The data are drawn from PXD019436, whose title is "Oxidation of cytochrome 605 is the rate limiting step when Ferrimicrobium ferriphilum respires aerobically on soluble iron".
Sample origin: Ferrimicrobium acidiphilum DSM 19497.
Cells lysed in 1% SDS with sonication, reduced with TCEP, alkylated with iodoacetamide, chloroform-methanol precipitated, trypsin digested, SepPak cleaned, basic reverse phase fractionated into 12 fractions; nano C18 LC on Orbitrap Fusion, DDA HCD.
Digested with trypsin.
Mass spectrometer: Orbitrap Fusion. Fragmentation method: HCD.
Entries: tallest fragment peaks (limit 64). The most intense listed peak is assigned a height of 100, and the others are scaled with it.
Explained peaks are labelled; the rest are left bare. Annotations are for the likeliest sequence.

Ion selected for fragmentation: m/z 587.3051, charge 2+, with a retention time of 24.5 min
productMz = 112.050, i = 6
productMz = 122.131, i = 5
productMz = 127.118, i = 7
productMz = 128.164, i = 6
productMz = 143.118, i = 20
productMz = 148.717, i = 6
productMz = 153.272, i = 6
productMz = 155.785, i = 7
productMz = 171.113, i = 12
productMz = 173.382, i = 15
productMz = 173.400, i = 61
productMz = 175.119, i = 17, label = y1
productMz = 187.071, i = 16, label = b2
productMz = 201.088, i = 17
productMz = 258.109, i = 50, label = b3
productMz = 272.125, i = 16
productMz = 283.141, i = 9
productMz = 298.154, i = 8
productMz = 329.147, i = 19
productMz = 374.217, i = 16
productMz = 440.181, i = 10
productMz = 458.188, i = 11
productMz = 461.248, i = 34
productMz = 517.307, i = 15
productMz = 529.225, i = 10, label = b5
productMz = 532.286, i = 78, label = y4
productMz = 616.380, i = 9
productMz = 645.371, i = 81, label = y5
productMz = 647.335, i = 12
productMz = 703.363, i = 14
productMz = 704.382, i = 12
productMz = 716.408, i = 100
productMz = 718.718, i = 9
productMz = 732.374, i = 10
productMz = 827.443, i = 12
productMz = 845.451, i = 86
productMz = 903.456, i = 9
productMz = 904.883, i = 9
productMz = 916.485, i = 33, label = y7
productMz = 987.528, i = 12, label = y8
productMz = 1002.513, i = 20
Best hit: GEADRLM(ox)PLR, probability 0.85
Modified residues: oxidation on M7
Theoretical neutral mass: 1172.5972 Da
Mass error: -1.3 ppm
Organism: Ferrimicrobium acidiphilum
Neutral mass: 1172.596 Da